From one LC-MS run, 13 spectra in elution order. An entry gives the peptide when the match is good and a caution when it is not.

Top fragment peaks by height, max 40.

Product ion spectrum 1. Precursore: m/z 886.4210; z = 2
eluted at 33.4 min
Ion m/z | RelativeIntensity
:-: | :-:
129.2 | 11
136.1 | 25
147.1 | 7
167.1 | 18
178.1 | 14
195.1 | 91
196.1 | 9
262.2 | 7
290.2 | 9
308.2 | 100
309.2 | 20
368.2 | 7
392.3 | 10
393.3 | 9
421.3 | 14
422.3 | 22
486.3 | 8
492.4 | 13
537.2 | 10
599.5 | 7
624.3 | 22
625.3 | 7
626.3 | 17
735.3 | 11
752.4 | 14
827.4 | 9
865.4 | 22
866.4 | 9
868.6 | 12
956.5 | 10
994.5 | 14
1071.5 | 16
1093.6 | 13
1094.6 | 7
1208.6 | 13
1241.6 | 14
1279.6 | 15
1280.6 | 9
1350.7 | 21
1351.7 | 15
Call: GHLIAADVELQSDC[Carbamidomethyl]DK at M+1 99%
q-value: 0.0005
Explained peaks: b(3) 308.2, b(2) 195.1, y(5) 624.3, y(7) 865.4, y(3) 422.3, y(12) 1350.7, a(2) 167.1, y(11) 1279.6, y(12) 13C 1351.7, y(8) 994.5, y(6) 752.4, b(4) 421.3, b(5) 492.4, y(9) 1093.6, y(10) 1208.6, y(1)-H2O 129.2, y(6)-NH3 735.3, y(4) 537.2, y(11) 13C 1280.6, b(3)-H2O 290.2, y(7) 13C 866.4, y(5) 13C 625.3, y(2) 262.2, y(1) 147.1, y(9) 13C 1094.6

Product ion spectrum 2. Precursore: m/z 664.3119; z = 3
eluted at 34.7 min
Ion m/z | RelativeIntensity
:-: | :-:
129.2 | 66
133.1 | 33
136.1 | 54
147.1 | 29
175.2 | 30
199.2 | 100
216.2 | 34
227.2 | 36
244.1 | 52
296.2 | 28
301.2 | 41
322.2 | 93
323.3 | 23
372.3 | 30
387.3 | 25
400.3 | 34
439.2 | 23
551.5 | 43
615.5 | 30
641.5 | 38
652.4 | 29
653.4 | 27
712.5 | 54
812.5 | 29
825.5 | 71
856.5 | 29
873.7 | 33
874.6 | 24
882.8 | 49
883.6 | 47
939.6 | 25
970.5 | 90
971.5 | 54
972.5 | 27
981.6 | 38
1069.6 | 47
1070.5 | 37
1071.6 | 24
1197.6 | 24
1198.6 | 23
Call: ILC[Carbamidomethyl]YDKQVGTC[Carbamidomethyl]NTDFR at M+1 99%
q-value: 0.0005
Explained peaks: a(2) 199.2, y(2) 322.2, y(8) 970.5, Y immonium 136.1, y(8) 13C 971.5, y(14) 2+ 882.8, y(9) 1069.6, y(9) 13C 1070.5, b(2) 227.2, y(1) 175.2, y(6) 812.5, y(5) 652.4, b(3) 387.3, y(10) 1197.6

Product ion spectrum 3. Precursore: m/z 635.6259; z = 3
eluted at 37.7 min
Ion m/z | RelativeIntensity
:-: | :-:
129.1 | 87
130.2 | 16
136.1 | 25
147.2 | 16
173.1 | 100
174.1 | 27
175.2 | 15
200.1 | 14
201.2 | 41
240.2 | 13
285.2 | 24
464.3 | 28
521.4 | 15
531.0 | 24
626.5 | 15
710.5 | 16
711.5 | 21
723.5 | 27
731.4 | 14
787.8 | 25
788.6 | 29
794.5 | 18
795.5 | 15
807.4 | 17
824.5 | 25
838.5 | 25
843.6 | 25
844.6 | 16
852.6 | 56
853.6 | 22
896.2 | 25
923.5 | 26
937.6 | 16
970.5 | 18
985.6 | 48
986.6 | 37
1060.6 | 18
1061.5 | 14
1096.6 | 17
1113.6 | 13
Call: SLEENEAAHEAAMAQFR at M+1 99%
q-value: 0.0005
Explained peaks: a(2) 173.1, y(15) 2+ 852.6, b(2) 201.2, y(6) or y(13) 2+ 723.5, y(8) 923.5, y(14) 2+ 787.8, y(15)-H2O 2+ 843.6, y(9) 2+ 531.0, y(9) 1060.6, y(7) 794.5, y(4) 521.4, y(1) 175.2, y(9) 13C 1061.5, y(10)-H2O 1113.6

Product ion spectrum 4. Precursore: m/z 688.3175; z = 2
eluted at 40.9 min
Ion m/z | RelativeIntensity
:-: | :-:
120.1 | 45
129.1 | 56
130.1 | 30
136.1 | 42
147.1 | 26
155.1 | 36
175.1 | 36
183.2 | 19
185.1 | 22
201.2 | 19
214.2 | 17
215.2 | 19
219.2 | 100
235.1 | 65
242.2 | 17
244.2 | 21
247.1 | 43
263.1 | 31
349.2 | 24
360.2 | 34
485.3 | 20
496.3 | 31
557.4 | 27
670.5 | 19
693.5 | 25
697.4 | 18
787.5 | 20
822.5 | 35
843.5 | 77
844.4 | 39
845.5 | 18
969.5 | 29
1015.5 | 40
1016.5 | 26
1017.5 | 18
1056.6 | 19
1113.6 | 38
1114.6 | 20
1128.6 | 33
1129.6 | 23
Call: M[Oxidation]VIGDPSYFSDK at M+1 99%
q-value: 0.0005
Explained peaks: a(2) 219.2, y(7) 843.5, y(1)-H2O 129.1, b(2) 247.1, Y immonium 136.1, y(9) 1015.5, y(7) 13C 844.4, b(10) 1113.6, b(3) 360.2, y(10) 1128.6, y(4) 496.3, y(1) 147.1, y(9) 13C 1016.5, y(3) 349.2, y(10) 13C 1129.6, y(2)-H2O 244.2, b(10) 13C 1114.6

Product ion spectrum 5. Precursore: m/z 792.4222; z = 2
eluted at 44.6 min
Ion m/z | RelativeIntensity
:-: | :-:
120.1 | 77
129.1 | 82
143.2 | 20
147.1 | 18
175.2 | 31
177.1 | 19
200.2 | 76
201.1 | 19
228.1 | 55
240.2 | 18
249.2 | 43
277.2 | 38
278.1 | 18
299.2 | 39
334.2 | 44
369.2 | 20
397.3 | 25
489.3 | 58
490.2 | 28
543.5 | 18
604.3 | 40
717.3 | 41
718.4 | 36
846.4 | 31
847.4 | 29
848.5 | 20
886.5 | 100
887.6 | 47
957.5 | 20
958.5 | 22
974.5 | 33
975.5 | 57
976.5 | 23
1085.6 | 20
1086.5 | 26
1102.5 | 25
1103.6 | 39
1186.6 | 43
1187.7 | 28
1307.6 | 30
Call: NIAVSNVPLSVE[Carbamidomethyl]ER 20%; NIAVSNVPLSVEE[Carbamidomethyl]R 20%
Explained peaks for the leading candidate: y(7) 886.5, a(2) 200.2, b(2) 228.1, y(7) 13C 887.6, y(10) 1186.6, b(3) 299.2, y(1) 175.2, y(3) 490.2, y(10) 13C 1187.7

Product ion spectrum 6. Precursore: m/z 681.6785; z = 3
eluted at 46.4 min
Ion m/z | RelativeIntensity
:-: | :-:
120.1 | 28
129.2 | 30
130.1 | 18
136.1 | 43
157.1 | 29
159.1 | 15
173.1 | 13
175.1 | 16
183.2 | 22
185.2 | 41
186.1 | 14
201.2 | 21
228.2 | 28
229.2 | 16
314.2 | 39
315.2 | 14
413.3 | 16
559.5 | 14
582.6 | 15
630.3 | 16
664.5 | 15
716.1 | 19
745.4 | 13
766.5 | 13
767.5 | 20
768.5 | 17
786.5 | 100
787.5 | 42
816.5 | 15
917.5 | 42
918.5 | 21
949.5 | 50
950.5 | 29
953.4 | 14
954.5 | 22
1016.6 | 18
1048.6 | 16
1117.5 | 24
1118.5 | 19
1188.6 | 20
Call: LNATNVELATVTADNH[Carbamidomethyl]FR 70%
Explained peaks: y(7) 917.5, y(1)-H2O 157.1, F immonium 120.1, b(2) 228.2, y(9) 1117.5, y(7) 13C 918.5, y(10) 1188.6, y(9) 13C 1118.5, y(12) 2+ 716.1, y(8) 1016.6, y(1) 175.1, y(4) 630.3, y(6) 816.5, y(15) 3+ 582.6, y(9) 2+ 559.5, y(5) 745.4

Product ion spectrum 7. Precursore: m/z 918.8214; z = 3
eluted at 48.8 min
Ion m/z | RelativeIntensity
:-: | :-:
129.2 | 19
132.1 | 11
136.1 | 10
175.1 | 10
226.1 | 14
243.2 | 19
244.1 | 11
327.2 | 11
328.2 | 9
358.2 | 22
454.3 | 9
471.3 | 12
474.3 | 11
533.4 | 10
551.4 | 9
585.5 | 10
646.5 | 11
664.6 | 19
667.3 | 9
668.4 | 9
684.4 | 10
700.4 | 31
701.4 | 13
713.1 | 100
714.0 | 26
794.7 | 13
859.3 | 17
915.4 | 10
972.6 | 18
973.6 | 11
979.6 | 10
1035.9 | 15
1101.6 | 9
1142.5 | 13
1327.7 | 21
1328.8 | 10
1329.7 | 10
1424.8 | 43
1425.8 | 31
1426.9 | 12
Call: NQDLNVLLQKYPPEEGSKPESVIR at M+1 99%
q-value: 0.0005
Explained peaks: y(13) 2+ 713.1, y(13) 1424.8, y(13) 13C 1425.8, y(6) 700.4, b(3) 358.2, y(12) 1327.7, y(12) 2+ 664.6, b(2) 243.2, y(9) 972.6, y(18) 2+ 1035.9, b(2)-NH3 226.1, y(20) 2+ 1142.5, y(6) 13C 701.4, y(14) 2+ 794.7, b(4) 471.3, y(9) 13C 973.6, y(4) 474.3, y(12) 13C 1328.8, Y immonium 136.1, b(6) 684.4, y(1) 175.1, b(6)-NH3 667.3, y(10) 1101.6, y(10) 2+ 551.4

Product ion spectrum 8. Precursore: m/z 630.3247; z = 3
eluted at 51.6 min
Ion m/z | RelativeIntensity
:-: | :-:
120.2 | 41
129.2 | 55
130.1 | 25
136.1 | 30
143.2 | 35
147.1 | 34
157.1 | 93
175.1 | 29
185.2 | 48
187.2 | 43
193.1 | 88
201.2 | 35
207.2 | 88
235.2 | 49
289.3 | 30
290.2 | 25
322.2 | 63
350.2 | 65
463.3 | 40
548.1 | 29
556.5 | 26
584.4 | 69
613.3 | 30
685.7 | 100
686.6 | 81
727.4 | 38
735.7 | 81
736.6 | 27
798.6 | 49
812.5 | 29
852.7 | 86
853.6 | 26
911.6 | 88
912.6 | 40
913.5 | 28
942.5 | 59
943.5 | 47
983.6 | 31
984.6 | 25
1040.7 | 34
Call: AISFVGSDQAGKFIYER at M+1 99%
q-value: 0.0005
Explained peaks: y(12) 2+ 685.7, a(2) or y(1)-H2O 157.1, y(15) 2+ 852.7, y(13) 2+ 735.7, b(2) 185.2, F immonium 120.2, y(5) 727.4, y(8) 983.6, Y immonium 136.1, y(1) 175.1, y(9) 2+ 556.5

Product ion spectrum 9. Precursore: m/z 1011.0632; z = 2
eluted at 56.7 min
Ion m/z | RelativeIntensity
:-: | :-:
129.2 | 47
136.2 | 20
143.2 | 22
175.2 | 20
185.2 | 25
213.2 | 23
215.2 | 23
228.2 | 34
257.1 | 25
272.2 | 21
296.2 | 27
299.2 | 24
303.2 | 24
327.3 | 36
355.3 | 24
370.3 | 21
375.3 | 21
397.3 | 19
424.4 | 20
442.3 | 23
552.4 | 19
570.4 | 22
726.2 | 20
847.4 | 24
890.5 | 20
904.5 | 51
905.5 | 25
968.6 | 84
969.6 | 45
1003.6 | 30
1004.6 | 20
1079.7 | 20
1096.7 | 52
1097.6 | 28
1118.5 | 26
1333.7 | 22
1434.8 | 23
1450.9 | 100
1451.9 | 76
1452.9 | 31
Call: LTVQQPTGVQPVNLLEQR at M+1 90%
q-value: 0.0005
Explained peaks: y(13) 1450.9, y(8) 968.6, y(13) 13C 1451.9, y(9) 1096.7, y(8) 13C 969.6, y(9) 13C 1097.6, b(3)-H2O 296.2, y(2) 303.2, b(2) 215.2, b(4) 442.3, b(5) 570.4, b(4)-H2O 424.4, y(13) 2+ 726.2, y(9)-NH3 1079.7, y(1) 175.2, b(5)-H2O 552.4

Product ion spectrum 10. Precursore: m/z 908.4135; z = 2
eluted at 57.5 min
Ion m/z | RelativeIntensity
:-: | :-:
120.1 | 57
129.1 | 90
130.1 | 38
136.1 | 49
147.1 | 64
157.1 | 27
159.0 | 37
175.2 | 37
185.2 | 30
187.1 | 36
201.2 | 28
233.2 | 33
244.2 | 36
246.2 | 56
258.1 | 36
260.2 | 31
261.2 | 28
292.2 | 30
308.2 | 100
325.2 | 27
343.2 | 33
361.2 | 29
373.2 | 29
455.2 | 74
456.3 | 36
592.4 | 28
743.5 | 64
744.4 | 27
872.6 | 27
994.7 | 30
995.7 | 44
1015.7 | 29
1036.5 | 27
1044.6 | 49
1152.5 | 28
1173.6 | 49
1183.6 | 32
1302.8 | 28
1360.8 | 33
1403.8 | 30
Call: DAAGNYAHC[Carbamidomethyl]FFSIDVK at M+1 99%
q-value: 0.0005
Explained peaks: y(1)-H2O 129.1, y(1) 147.1, F immonium 120.1, y(2) 246.2, Y immonium 136.1, a(2) 159.0, b(2) 187.1, b(3) 258.1, y(3) 361.2, y(8) 1015.7, b(6) 592.4, y(9) 1152.5

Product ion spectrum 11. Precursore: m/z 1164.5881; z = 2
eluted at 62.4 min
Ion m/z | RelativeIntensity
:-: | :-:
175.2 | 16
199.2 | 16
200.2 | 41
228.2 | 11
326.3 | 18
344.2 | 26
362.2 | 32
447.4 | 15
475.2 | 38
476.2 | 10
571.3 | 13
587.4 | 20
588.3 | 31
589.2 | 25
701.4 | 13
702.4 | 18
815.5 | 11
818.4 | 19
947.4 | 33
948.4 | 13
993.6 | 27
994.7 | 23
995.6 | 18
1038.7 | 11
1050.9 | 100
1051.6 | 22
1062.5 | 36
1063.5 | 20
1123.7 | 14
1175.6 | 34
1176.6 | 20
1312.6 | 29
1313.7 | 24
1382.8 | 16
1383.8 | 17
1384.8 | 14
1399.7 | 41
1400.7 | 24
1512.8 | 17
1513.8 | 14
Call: NIPTYIILSHIDEAC[Carbamidomethyl]PEVSR at M+1 99%
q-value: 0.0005
Explained peaks: y(18) 2+ 1050.9, y(12) 1399.7, a(2) 200.2, y(9) 1062.5, y(10) 1175.6, y(8) 947.4, y(10) 2+ 588.3, y(11) 1312.6, y(3)-NH3 344.2, y(12) 13C 1400.7, y(11) 13C 1313.7, y(10) 13C 1176.6, y(9) 13C 1063.5, y(5) 587.4, y(7) 818.4, b(6) 702.4, y(13) 1512.8, y(1) 175.2, y(13) 13C 1513.8, y(8) 13C 948.4, b(5)-H2O 571.3, b(2) 228.2, b(7) 815.5

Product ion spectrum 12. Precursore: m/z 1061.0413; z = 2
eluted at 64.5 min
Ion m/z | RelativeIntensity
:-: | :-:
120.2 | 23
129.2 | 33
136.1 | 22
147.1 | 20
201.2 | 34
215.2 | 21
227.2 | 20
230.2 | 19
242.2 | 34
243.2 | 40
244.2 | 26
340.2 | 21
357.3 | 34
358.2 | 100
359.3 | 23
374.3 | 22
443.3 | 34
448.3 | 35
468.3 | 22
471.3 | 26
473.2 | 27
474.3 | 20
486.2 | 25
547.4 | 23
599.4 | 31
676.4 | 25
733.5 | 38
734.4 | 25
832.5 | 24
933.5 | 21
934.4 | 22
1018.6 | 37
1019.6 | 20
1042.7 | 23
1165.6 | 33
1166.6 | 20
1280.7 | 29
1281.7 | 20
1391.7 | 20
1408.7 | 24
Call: LEDIQIQDFGEVGEVSITK at M+1 99%
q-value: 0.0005
Explained peaks: b(3) 358.2, b(2) 243.2, y(7) 733.5, y(10) 1018.6, y(4) 448.3, a(4) 443.3, y(1)-H2O 129.2, y(11) 1165.6, b(5) 599.4, y(12) 1280.7, b(4) 471.3, y(6) 676.4, y(13) 1408.7, y(8) 832.5, F immonium 120.2, b(3) 13C 359.3, y(5) 547.4, a(2) 215.2, b(3)-H2O 340.2, y(10) 13C 1019.6, y(11) 13C 1166.6, y(1) 147.1, y(13)-NH3 1391.7, y(12) 13C 1281.7, y(2)-H2O 230.2

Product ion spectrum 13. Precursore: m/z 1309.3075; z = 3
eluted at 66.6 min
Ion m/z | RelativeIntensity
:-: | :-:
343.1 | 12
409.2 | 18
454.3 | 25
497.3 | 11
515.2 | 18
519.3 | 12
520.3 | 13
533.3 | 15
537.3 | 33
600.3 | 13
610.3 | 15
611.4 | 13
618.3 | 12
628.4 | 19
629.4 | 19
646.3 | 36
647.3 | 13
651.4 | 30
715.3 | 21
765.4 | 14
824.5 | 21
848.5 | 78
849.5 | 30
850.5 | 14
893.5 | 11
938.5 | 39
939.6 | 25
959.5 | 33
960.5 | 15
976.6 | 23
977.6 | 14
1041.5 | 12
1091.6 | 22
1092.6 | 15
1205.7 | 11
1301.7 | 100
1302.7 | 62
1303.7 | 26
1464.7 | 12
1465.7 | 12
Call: SETTNIPASIKVDLNPGSATADDYYPLDQPTIQFDK at M+1 90%
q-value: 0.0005
Explained peaks: y(11) 1301.7, y(7) 848.5, y(11) 13C 1302.7, b(6) 646.3, y(4) 537.3, y(8)-NH3 959.5, y(7) 13C 849.5, y(11) 2+ 651.4, y(8) 976.6, y(9) 1091.6, b(6)-H2O 628.4, b(5)-H2O 515.2, y(3) 409.2, y(9) 13C 1092.6, y(8)-NH3 13C 960.5, b(5) 533.3, y(8) 13C 977.6, y(4)-NH3 520.3, b(6) 13C 647.3, y(12) 1464.7, y(12) 13C 1465.7, y(4)-H2O 519.3

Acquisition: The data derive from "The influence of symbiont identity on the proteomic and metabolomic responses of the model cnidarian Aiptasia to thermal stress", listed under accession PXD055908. The biological source of the sample is Exaiptasia diaphana. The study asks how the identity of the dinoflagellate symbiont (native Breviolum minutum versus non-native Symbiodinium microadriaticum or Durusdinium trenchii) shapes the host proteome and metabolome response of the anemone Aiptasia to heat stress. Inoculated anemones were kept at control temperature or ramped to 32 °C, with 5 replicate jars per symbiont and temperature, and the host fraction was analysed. Experimental condition: material: host tissue fraction (symbionts removed). Enzyme used for proteolysis: trypsin. Instrument: Orbitrap Fusion Lumos, HCD. The fragment scans are low resolution (about ±0.5 m/z).